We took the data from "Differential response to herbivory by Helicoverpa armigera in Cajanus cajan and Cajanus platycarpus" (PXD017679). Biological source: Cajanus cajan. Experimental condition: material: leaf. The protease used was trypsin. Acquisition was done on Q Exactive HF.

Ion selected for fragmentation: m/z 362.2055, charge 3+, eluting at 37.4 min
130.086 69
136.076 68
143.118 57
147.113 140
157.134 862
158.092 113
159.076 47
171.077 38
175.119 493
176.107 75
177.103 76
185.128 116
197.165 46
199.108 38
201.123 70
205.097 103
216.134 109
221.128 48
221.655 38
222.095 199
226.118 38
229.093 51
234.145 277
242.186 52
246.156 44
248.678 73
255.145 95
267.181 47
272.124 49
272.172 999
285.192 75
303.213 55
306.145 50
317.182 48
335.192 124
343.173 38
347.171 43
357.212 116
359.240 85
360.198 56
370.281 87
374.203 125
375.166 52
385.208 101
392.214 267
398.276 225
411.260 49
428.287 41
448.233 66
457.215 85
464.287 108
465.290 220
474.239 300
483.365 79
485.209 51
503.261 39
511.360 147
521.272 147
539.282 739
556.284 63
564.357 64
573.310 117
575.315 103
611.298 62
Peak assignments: 158.092 y1-NH3; 175.119 y1; 242.186 b2; 255.145 y2-NH3; 272.172 y2; 357.212 b3
First choice: IKDIVEDPR
Assignment confidence: probable, 85%
Competing matches: anything else [unlikely, 15%]
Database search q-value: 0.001
Measured neutral mass: 1083.595 Da
Probable co-eluting peptide: KGVLIVNNAR (3+), giving 246.156 y2; 285.192 b3; 360.198 y3; 398.276 b4; 474.239 y4; 511.360 b5; 573.310 y5